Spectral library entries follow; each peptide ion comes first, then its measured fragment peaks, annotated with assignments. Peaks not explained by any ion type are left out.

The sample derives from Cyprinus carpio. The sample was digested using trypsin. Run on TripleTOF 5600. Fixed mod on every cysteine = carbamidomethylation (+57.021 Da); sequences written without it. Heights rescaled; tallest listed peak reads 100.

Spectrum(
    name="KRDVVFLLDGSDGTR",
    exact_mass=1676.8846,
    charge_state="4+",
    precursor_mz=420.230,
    MZ=[120.082,175.119,333.192,383.197,400.230,429.762,430.203,448.214,482.266,535.245,570.374,574.251,592.262,598.363,689.277,707.299,745.440,858.522],
    intensity=[31.20,22.67,100.00,14.98,35.13,24.87,29.00,79.79,15.36,13.66,18.04,15.73,25.66,58.50,18.12,13.65,42.92,47.14],
    annotation=["Imm-F","y1","y3","b3-17","b3","b7^2","y4-18","y4","b4-17","y5","a5","y6-18","y6","b5","y7-18","y7","b6","b7"]
)
Match confidence: 99%

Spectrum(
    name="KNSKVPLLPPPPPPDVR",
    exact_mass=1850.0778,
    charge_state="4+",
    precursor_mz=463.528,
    MZ=[112.087,175.118,227.177,257.164,274.189,486.258,566.286,583.318,654.394,680.371,767.479,880.572,949.625,977.614,1074.681],
    intensity=[8.07,16.14,13.54,15.84,100.00,35.00,18.56,85.45,33.05,36.88,18.15,88.77,18.38,80.32,24.17],
    annotation=["Imm-R-17","y1","LL internal","y2-17","y2","y4","y5-17","y5","b6","y6","b7","b8","a9","b9","b10"]
)
Match confidence: 99%